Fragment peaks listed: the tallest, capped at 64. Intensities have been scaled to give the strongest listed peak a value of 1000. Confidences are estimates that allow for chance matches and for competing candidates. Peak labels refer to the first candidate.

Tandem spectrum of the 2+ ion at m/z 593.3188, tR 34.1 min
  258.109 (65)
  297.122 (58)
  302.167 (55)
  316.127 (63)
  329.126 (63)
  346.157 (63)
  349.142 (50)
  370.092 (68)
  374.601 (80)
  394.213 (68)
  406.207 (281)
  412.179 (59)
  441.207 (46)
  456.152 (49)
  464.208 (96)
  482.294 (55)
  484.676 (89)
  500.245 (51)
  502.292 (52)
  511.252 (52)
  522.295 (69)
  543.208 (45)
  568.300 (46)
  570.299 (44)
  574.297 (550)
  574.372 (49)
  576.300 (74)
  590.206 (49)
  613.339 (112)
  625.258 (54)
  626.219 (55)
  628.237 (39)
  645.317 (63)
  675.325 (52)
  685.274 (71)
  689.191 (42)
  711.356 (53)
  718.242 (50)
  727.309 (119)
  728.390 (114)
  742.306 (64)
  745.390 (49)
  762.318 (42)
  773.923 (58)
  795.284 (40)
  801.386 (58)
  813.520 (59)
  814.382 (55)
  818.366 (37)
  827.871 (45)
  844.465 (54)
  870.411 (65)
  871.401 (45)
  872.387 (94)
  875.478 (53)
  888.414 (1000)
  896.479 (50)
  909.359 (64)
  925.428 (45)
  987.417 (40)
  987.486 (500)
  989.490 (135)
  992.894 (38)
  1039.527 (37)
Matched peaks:
- 329.126: int(PAC(+57.02))
- 406.207: y3
- 412.179: int(GQEP)
- 574.297: y5
- 814.382: y7-NH3
- 870.411: y8-H2O
- 871.401: y8-NH3
- 888.414: y8
- 987.486: y9
- 1039.527: b10
Top candidate: VVVGQEPAC(+57.02)VK (99%)
Elemental formula: C51H88N14O16S; Monoisotopic mass: 1184.6223 Da; Precursor error: +0.6 ppm; Matched intensity: 45%; Cleavages seen: 5 of 10; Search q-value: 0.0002; Protein: Formate dehydrogenase-O iron-sulfur subunit (fdoH, P0AAJ5); Position in protein: 167-177; Species: Escherichia coli; Measured neutral mass: 1184.623 Da

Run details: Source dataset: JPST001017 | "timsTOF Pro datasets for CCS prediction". The sample under study is from Escherichia coli. Sample details: run type: fraction series; extract: tryptic digest, SCX StageTip fractionation; fraction: SCX fraction 2. The peptides result from digestion with trypsin. Note that the instrument was timsTOF Pro.